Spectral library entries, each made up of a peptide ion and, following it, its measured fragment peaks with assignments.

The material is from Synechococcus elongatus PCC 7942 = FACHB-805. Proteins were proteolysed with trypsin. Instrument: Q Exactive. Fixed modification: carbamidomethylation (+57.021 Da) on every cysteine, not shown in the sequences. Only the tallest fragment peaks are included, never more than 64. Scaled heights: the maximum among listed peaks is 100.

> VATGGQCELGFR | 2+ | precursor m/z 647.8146
101.071(28%) Q immonium
102.055(15%) E immonium
110.071(9%)
112.021(6%)
115.050(11%) int. GG
115.087(10%)
120.081(38%) F immonium
127.087(9%)
129.066(9%)
129.102(20%)
131.082(12%) int. TG-CO
132.102(9%)
133.043(10%) C(cam) immonium
136.076(34%)
141.066(13%) int. TG-H2O
143.118(91%) a2
145.097(8%) int. AT-CO
158.092(12%) y1-NH3
159.076(42%) int. TG
169.061(11%)
171.113(100%) b2
173.092(16%) int. AT
173.128(12%)
175.119(58%) y1
181.061(8%)
183.113(11%)
186.087(16%) int. GQ
189.087(8%)
198.087(17%) int. TGG-H2O
201.123(13%)
212.103(11%)
216.098(33%) int. TGG
217.082(22%)
226.118(9%)
226.155(9%)
228.134(22%)
229.118(13%)
233.124(11%)
243.109(17%) int. GGQ
246.127(9%)
259.074(8%)
272.069(8%)
272.160(12%) b3
311.171(9%) b4-H2O
315.146(10%)
315.166(10%)
316.129(10%)
322.187(14%) y2
344.156(11%) int. TGGQ
362.182(5%) y3-NH3
379.209(76%) y3
446.210(15%) y7-H2O^2
448.076(9%)
475.214(5%) y8-NH3^2
475.266(8%) y4-NH3
492.293(62%) y4
621.335(33%) y5
781.366(89%) y6
892.397(8%) y7-NH3
909.424(17%) y7
966.444(55%) y8
1023.466(86%) y9
1124.515(68%) y10
1195.552(20%) y11
Confidence in the match: 99%

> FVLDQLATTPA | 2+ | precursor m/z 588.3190
101.071(3%) Q immonium
111.961(1%)
120.081(23%) F immonium
129.102(2%)
133.061(2%)
147.113(2%)
155.081(4%)
169.134(8%)
171.113(2%)
185.092(2%)
185.128(2%) int. LA
187.108(100%) y2
197.128(3%)
201.123(2%) int. LD-CO
213.160(2%) int. VL
219.149(17%) a2
224.103(3%)
229.118(4%) int. LD
229.155(13%)
233.165(5%)
242.150(2%) int. QL
244.093(8%) int. DQ
246.181(2%)
247.144(10%) b2
252.098(2%)
261.159(7%)
268.165(1%)
270.108(3%)
288.155(3%) y3
300.155(4%) int. TTP
315.207(2%)
341.182(2%)
357.177(10%) int. LDQ
376.186(2%)
428.214(2%) int. DQLA
430.302(2%)
447.224(2%)
470.260(2%) int. LDQL
475.255(2%) b4
492.281(1%)
546.293(1%)
603.312(3%) b5
658.412(1%)
716.398(2%) b6
805.480(2%)
806.483(3%)
Confidence in the match: 99%

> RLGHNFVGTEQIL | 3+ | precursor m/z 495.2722
101.071(50%) Q immonium
102.055(28%) E immonium
110.072(29%) H immonium
120.081(43%) F immonium
129.066(27%)
130.050(11%)
132.102(50%) y1
134.027(10%)
136.076(56%)
141.066(12%) int. GT-H2O
147.076(8%)
159.077(10%) int. GT
169.134(8%)
175.119(25%)
197.128(16%)
201.124(10%)
231.097(8%) int. TE
232.140(23%)
235.119(15%)
235.144(24%)
240.098(17%) int. EQ-H2O
241.082(7%)
245.113(40%)
245.186(16%) y2
255.145(7%)
258.108(15%) int. EQ
270.108(11%)
289.661(71%) b5^2
327.213(6%) b3
340.684(6%)
349.198(59%)
363.195(100%) b6^2
381.167(7%)
390.219(10%)
398.732(22%)
399.178(12%) int. HNF
412.729(34%) b7^2
441.240(30%) b8^2
451.267(10%)
464.272(25%) b4
469.753(8%)
482.759(62%) b9-H2O^2
491.765(8%) b9^2
498.338(7%)
546.245(7%)
547.281(18%) b10-H2O^2
555.792(6%)
556.285(20%) b10^2
559.319(8%)
564.798(9%)
578.315(23%) b5
611.421(8%)
645.313(8%)
672.403(10%)
697.389(15%) a6
725.383(28%) b6
726.448(21%)
796.457(21%) a7
824.451(23%) b7
881.472(13%) b8
964.507(10%) b9-H2O
982.518(7%) b9
1083.563(11%) a10
1111.564(17%) b10
Confidence in the match: 99%

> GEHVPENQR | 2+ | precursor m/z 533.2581
110.072(78%) H immonium
112.127(14%)
136.076(18%)
149.045(10%)
156.076(10%)
167.055(31%)
175.119(23%) y1
209.140(21%)
221.084(11%)
225.043(44%)
239.095(51%)
267.109(11%) int. EH
276.166(52%)
299.062(25%)
306.120(32%) b3-H2O
324.130(74%) b3
417.221(6%) y3
448.513(11%)
643.315(100%) y5
742.385(19%) y6
791.329(23%)
930.457(11%)
Confidence in the match: 99%

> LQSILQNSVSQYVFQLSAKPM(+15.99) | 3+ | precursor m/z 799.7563
101.071(20%) Q immonium
102.055(9%) y1-CH4SO
115.087(11%)
120.081(76%) F immonium
129.102(70%)
130.050(8%)
131.118(16%)
136.076(79%) Y immonium
148.060(10%)
165.102(15%)
166.053(11%) y1
181.060(6%)
183.149(19%)
187.144(7%)
197.128(7%)
198.124(9%)
199.108(11%) y2-CH4SO
200.139(17%) int. AK
201.123(14%) int. SI
203.102(68%)
205.082(6%)
211.144(23%)
212.103(8%)
215.139(8%)
216.098(25%) int. QS
225.123(12%) b2-NH3
226.118(65%)
242.150(45%) b2
263.106(100%) y2
263.139(6%) int. YV
276.134(37%) int. FQ
287.171(7%) int. SAK
310.212(15%)
311.171(22%) b3-H2O
312.155(7%) b3-NH3
316.114(14%)
325.186(13%)
329.182(19%) b3
379.161(8%) int. SQY
391.200(23%) y3
424.255(16%) b4-H2O
428.214(18%)
433.739(6%)
434.240(7%)
439.229(20%)
442.265(12%) b4
442.743(7%)
462.237(14%) y4
549.269(35%) y5
555.348(6%) b5
628.354(6%)
632.342(9%)
649.367(12%)
662.353(28%) y6
721.472(11%)
722.473(12%)
748.432(6%)
790.409(6%) y7
834.558(9%)
835.556(10%)
866.467(7%) b8-H2O
937.478(18%) y8
1149.655(7%)
1150.664(32%)
Confidence in the match: 99%